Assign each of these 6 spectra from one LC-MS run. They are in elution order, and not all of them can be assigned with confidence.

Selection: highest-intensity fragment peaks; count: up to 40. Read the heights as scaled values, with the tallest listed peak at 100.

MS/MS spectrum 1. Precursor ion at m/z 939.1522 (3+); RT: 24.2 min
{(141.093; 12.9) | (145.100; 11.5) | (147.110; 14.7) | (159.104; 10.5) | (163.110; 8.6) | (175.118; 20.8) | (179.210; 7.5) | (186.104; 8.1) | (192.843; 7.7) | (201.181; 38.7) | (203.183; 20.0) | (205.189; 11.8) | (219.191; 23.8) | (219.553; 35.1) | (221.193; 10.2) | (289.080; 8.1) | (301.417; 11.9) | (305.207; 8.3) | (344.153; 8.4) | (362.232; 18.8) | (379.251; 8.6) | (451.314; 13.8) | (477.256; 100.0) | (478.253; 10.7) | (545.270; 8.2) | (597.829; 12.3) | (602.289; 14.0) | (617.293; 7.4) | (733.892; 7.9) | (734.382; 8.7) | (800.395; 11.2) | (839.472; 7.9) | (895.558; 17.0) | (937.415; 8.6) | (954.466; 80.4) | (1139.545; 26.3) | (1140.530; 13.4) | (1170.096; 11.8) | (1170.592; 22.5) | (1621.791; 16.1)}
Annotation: [(175.118, "y1 +R"), (545.270, "y5"), (602.289, "y6 +G"), (800.395, "y8 +PT"), (954.466, "y10 +PG"), (1139.545, "y12 +GQ"), (1621.791, "y18"), (1170.096, "y22++"), (362.232, "b1 +(itraq8)-G"), (477.256, "b2 +D"), (597.829, "b6++"), (733.892, "b10++"), (344.153, "y3-NH3"), (1170.592, "y22++ isotope")]
Possible sequences:
1. (itraq8)-GDP(ox)GK(itraq8)DGSAGPIGQPGPTGPSGER [low, 40%]

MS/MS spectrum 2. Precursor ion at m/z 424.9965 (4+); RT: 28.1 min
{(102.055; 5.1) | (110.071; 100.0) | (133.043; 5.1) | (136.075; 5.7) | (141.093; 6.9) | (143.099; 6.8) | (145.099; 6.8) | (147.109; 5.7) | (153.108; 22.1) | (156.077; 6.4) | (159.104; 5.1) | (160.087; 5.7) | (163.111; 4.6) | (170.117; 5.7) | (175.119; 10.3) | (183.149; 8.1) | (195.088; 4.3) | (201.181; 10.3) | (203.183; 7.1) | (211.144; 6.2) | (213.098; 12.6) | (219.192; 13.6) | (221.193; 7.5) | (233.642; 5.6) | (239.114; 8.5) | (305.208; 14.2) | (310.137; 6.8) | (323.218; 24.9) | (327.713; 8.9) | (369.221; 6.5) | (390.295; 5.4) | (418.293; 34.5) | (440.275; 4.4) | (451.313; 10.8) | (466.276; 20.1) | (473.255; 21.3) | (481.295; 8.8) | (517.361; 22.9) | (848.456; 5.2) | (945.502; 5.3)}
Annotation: [(175.119, "y1 +R"), (369.221, "y3 +PP"), (466.276, "y4 +P"), (233.642, "y4++"), (133.043, "a1"), (102.055, "imm E")]
Possible sequences:
1. C(cam)TK(itraq8)PIVVEPPPR [low, 40%]

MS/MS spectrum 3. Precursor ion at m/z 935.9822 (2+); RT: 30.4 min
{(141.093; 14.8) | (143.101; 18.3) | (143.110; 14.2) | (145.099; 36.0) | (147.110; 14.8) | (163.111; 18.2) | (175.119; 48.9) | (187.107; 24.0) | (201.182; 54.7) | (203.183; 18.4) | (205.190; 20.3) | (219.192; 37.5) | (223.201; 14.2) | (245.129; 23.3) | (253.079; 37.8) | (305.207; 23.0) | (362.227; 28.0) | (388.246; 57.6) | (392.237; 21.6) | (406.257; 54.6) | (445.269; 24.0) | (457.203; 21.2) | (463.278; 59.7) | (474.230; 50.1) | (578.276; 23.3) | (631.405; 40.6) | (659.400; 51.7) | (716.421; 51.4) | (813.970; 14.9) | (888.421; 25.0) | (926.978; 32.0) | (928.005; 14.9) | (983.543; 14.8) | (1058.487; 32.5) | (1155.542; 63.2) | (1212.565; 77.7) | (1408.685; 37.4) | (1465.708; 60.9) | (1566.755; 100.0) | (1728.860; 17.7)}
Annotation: [(175.119, "y1 +R"), (474.230, "y4 +P(ox)GE"), (888.421, "y8"), (1058.487, "y10 +P(ox)G"), (1155.542, "y11 +P"), (578.276, "y11++"), (1212.565, "y12 +G"), (1408.685, "y14 +PV"), (1465.708, "y15 +G"), (406.257, "b1 +(itraq8)-T"), (463.278, "b2 +G"), (659.400, "b4 +PV"), (716.421, "b5 +G"), (983.543, "b8 +PP(ox)G"), (457.203, "y4-NH3"), (445.269, "b2-H2O"), (631.405, "a4"), (926.978, "parent-H2O++")]
Possible sequences:
1. (itraq8)-TGPVGPP(ox)GPP(ox)GFP(ox)GER [medium, 70%]

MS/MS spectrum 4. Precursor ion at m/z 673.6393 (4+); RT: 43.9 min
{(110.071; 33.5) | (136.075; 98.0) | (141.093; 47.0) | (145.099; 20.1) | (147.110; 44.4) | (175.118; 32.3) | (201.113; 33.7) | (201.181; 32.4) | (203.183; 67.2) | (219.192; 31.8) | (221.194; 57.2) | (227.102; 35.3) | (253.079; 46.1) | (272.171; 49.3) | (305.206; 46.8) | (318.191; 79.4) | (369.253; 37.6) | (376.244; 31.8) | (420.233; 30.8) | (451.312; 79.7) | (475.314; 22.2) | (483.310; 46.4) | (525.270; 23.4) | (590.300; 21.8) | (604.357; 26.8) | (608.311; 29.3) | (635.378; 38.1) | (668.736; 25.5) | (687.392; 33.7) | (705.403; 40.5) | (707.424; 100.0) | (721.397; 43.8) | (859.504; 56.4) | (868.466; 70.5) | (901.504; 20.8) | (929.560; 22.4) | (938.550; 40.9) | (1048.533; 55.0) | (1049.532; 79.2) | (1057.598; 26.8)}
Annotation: [(451.312, "y1 +K(itraq8)"), (420.233, "b1 +(itraq8)-D"), (608.311, "b3 +ST"), (721.397, "b4 +L"), (868.466, "b5 +F"), (707.424, "b7++ +IK(itraq8)"), (590.300, "b3-H2O")]
Possible sequences:
1. (itraq8)-DSTLFIK(itraq8)P(ox)ELTANWK(itraq8) [very low, 25%]
2. (itraq8)-DSTLFIK(itraq8)PELTANW(ox)K(itraq8) [very low, 15%]
Positional isomers that this scan does not fully resolve.

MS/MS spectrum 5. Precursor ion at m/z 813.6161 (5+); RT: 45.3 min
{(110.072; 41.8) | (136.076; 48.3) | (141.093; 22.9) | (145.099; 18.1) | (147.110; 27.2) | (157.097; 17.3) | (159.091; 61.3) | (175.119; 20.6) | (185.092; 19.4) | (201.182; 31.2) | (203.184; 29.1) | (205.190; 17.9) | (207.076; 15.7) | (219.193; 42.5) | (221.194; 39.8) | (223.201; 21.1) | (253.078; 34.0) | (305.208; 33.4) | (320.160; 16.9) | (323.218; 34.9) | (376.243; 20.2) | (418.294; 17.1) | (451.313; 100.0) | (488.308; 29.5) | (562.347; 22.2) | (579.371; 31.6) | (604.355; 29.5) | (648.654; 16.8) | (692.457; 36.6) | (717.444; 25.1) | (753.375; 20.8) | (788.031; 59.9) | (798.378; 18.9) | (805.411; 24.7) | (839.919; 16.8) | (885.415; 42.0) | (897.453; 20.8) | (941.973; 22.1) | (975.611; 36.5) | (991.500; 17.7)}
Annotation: [(451.313, "y1 +K(itraq8)"), (579.371, "y2 +Q"), (692.457, "y3 +L"), (975.611, "y6 +PSV"), (488.308, "y6++"), (376.243, "b1 +(itraq8)-A"), (604.355, "b3 +ID"), (717.444, "b4 +I"), (805.411, "b14++"), (885.415, "b15++ +C(cam)"), (941.973, "b16++ +I"), (991.500, "b17++ +V"), (562.347, "y2-NH3"), (157.097, "internal-PS-CO"), (185.092, "internal-PS"), (110.072, "imm H"), (159.091, "imm W")]
Possible sequences:
1. (itraq8)-AIDIPAQ(deam)GHAASGDC(cam)IVSGWGTTSEGGSTPSVLQK(itraq8) [medium, 75%]

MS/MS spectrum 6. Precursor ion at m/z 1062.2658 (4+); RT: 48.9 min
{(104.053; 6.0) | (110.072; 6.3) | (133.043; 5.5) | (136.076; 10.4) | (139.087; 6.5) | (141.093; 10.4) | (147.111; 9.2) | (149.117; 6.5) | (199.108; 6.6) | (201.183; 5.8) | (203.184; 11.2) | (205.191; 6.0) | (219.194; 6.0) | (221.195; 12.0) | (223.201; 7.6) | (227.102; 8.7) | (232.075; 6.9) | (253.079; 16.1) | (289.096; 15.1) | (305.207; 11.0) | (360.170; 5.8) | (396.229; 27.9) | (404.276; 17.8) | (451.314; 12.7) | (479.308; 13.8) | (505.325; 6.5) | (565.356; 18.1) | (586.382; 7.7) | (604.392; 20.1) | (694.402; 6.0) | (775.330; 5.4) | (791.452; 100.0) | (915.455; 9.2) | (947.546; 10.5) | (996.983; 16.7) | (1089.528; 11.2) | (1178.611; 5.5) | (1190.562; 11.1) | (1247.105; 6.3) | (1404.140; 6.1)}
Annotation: [(451.314, "y1 +K(itraq8)"), (565.356, "y3 +GG"), (694.402, "y4 +E"), (791.452, "y5 +P"), (396.229, "y5++"), (947.546, "y7 +GV"), (1178.611, "y9 +C(cam)A"), (404.276, "b1 +(itraq8)-V"), (915.455, "b14++"), (996.983, "b15++ +Y"), (1089.528, "b17++ +GQ"), (1190.562, "b19++ +SD"), (1247.105, "b20++ +I"), (1404.140, "b23-NH3++"), (199.108, "internal-PE-CO"), (227.102, "internal-PE"), (232.075, "internal-C(cam)A"), (289.096, "internal-C(cam)AG"), (104.053, "imm M"), (133.043, "imm C(cam)"), (136.076, "imm Y")]
Possible sequences:
1. (itraq8)-VS(-h2o)VPIVSDDEC(cam)RDAYGQSDIEDSMIC(cam)AGVPEGGK(itraq8) [very low, 10%]
2. (itraq8)-VSVPIVS(-h2o)DDEC(cam)RDAYGQSDIEDSMIC(cam)AGVPEGGK(itraq8) [very low, 10%]
3. (itraq8)-VSVPIVSDDEC(cam)RD(-h2o)AYGQSDIEDSMIC(cam)AGVPEGGK(itraq8) [very low, 5%]
Positional isomers that this scan does not fully resolve.

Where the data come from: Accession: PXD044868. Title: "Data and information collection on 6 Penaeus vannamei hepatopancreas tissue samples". Species sampled: Penaeus vannamei. Recorded for this sample: material: hepatopancreas; treatment: white spot syndrome virus infection; time: 12 h post infection. Protein digestion was performed with trypsin. MS/MS acquired on Q Exactive HF.